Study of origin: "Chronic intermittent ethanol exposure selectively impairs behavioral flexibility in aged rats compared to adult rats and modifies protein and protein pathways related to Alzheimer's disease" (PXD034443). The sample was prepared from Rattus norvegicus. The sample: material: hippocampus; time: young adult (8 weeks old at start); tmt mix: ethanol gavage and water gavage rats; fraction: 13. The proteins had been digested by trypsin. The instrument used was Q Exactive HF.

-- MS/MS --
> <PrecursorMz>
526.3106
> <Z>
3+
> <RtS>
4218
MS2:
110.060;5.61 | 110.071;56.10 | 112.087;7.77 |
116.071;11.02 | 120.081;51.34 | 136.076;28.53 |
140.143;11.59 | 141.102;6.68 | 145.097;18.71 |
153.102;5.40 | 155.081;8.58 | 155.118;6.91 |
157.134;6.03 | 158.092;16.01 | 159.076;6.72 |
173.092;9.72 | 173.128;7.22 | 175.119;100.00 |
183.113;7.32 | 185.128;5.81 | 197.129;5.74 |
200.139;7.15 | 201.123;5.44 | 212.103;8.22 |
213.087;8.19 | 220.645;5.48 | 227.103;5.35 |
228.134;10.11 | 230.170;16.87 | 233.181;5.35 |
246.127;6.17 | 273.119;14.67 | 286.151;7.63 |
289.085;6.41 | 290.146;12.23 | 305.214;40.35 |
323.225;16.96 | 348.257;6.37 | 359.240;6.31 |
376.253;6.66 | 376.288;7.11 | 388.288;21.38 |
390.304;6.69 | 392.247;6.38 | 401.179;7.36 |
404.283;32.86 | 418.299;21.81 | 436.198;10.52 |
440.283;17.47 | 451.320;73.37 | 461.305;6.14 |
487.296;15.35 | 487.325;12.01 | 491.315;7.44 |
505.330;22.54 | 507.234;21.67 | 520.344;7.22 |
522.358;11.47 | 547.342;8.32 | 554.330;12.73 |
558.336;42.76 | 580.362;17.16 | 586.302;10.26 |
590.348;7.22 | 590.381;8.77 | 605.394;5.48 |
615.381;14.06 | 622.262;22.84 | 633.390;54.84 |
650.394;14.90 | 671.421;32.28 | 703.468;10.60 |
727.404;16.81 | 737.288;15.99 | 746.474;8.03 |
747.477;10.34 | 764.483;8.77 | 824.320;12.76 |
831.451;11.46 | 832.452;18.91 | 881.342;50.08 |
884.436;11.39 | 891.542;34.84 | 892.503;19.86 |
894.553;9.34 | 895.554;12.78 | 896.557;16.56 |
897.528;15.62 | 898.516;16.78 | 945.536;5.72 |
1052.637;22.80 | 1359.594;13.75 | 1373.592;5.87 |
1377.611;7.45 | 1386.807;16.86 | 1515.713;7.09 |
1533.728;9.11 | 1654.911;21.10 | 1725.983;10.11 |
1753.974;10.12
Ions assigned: 175.119: y1 +R, 487.296: y4 +AIQ, 558.336: y5 +A, 671.421: y6 +L, 831.451: y7 +C[Carbamidomethyl], 404.283: b1 +[TMTpro]-V, 505.330: b2 +T, 633.390: b3 +Q, 746.474: b4 +L, 158.092: y1-NH3, 286.151: y2-NH3, 487.325: b2-H2O, 615.381: b3-H2O, 376.288: a1, 605.394: a3, 112.087: imm. R-NH3, 305.214: tag ion
Candidates:
  [TMTpro]-VTQLC[Carbamidomethyl]LAAIQR (confident)
Modifications: a TMTpro tag on the N-terminus and carbamidomethylation on C5
Chemical formula: C62[13C]7H122N18[15N]2O19S
Mass error: +0.5 ppm
Explained intensity: 27%
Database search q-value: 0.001